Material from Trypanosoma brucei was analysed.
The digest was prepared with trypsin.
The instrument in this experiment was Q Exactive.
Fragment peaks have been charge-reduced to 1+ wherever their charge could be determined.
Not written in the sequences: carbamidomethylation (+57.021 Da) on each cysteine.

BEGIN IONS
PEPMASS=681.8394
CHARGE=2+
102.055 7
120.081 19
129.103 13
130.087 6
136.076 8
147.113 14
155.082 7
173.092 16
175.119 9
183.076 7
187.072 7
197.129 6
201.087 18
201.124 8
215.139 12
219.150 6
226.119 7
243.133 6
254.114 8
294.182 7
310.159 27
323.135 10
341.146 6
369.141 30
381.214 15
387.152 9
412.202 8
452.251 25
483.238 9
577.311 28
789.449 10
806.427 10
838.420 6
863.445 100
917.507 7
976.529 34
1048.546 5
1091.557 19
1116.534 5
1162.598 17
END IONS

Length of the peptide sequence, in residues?
Length: 11 residues.

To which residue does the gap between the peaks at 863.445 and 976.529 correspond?
The interval measures 113.084 and matches leucine or isoleucine (L/I), residue mass 113.084.

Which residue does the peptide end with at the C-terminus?
K, that is, lysine.

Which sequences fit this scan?
EAADIGK[Biotin]ASFK
Probability: 90%

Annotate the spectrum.
y6 at 863.445, y7 at 976.529, b4-H2O at 369.141, y4 at 452.251, Imm-F at 120.081, y8 at 1091.557, b2 at 201.087, y9 at 1162.598, a2 at 173.092, y3 at 381.214, y1 at 147.113, y1-H2O at 129.103, y5 at 806.427, b4 at 387.152, internal GK[Biotin]A at 483.238, b3-H2O at 254.114, internal GK[Biotin] at 412.202, a1 at 102.055, b2-H2O at 183.076, y2 at 294.182, internal AD at 187.072, y1-NH3 at 130.087